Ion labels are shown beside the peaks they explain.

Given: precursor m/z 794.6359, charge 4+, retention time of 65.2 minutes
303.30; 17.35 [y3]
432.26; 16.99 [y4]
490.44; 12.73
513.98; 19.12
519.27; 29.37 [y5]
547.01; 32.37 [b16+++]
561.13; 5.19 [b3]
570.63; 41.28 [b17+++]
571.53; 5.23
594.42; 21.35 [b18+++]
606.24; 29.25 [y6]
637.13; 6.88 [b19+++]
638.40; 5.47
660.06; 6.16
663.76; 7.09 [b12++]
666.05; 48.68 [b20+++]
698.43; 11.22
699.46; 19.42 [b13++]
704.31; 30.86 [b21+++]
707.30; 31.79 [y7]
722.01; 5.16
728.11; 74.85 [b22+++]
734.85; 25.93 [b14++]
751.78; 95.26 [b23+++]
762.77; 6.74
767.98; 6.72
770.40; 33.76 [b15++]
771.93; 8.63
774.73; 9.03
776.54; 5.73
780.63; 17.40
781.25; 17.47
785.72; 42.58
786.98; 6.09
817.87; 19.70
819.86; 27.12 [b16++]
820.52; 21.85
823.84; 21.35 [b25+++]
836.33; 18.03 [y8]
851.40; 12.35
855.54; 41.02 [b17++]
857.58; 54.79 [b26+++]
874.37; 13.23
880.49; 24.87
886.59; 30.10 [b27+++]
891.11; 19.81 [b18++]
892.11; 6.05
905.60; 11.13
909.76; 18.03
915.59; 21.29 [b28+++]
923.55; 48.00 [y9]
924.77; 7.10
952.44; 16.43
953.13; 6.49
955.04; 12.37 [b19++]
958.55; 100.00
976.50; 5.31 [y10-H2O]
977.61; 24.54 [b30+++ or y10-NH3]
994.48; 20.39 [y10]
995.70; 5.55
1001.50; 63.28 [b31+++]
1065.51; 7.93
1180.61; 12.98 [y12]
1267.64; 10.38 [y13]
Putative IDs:
1. [+229.1629]-HGHPAAEGPATAAAAVAAQSDAASETSSEGAR, probability 0.99
Modifications: a TMT 6/10/11-plex tag on the N-terminus
Chemical formula: C127[13C]4H208N41[15N]O50
Cleavages seen: 20 of 31
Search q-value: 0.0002
Source protein: Ubiquitinconjugating enzyme subfamily protein (PAPYR_6789, A0ABQ8UK41)
Location: 1260-1291
Organism: Paratrimastix pyriformis
Precursor neutral mass: 3174.514 Da

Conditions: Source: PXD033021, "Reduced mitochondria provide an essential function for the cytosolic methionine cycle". The sample under study is from Paratrimastix pyriformis. Sample conditions: material: cells; tmt channels: differential centrifugation subcellular fractions (LOPIT). The digesting enzyme was trypsin. The peptide ions were fragmented by CID; the mass spectrometer was Orbitrap Fusion. Fragment tolerance: 0.5 m/z.